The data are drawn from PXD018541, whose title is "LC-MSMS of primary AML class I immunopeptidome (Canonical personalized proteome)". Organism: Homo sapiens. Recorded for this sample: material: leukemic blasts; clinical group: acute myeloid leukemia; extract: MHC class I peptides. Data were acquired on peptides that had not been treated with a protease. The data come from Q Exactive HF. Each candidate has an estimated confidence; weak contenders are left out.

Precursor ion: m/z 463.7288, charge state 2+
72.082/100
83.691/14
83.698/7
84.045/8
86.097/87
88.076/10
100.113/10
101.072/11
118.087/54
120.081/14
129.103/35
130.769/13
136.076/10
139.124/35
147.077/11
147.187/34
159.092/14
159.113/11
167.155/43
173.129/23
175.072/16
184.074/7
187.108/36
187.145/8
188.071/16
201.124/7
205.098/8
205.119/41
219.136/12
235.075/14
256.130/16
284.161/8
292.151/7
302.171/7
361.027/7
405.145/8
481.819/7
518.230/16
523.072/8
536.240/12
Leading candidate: SM[Oxidation]STLVSSV
Assignment confidence: very strong, 99%
Modified residues: oxidation on M2
Molecular formula: C37H67N9O16S
Cleavages seen: 5 of 8
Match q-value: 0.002
Source protein: MYND-type zinc finger-containing chromatin reader ZMYND8 (ZMYND8, Q9ULU4)
Protein positions: 901-909
Organism: Homo sapiens
Stretches of unproven order: S1-M2, S3-L5
Fragment matches: 72.082 imm V | 86.097 imm L/I | 118.087 y1 | 205.119 y2 | 187.108 y2-H2O | 175.072 internal-SS | 518.230 b5-H2O | 235.075 b2 | 536.240 b5 | 147.077 internal-SS-CO | 405.145 b4-H2O | 284.161 internal-STL-H2O | 302.171 internal-STL | 292.151 y3